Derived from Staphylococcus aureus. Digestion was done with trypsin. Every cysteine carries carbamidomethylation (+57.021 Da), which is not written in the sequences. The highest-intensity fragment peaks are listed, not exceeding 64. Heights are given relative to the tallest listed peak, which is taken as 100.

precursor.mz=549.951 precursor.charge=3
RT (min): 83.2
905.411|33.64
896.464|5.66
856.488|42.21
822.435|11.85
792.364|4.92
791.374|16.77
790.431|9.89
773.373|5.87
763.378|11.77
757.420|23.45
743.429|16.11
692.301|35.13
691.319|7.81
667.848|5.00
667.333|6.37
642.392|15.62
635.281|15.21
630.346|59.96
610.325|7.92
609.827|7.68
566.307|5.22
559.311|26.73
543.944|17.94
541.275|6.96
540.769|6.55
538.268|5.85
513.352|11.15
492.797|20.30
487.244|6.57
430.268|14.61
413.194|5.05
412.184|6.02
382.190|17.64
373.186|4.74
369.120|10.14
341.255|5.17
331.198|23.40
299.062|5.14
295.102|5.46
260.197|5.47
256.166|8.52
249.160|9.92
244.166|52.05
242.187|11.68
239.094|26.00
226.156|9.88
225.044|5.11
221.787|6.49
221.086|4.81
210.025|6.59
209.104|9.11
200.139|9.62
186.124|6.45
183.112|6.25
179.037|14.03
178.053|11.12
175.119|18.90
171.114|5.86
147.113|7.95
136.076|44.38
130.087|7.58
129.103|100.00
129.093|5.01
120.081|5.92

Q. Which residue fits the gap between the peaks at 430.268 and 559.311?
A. Gap of 129.043 observed, consistent with residue mass 129.043 for glutamate (E).

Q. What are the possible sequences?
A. YAREN[Deamidated]GVNLAEVSPK - strong

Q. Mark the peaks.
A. y1-18 at 129.103; y6 at 630.346; y2 at 244.166; imm Y at 136.076; b6 at 692.301; b8 at 905.411; y5 at 559.311; y3 at 331.198; precursor-18^3+ at 543.944; b7 at 791.374; y7 at 743.429; b5 at 635.281; y4 at 430.268; a7 at 763.378; y2-18 at 226.156; y1 at 147.113; y1-17 at 130.087

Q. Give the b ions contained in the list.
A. b5, b6, b7 and b8.

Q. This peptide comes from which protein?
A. Dihydrolipoyllysine-residue succinyltransferase component of 2-oxoglutarate dehydrogenase complex (odhB, Q99U75), residues 135 to 149.

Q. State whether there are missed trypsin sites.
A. 1; cleavage was missed after R3.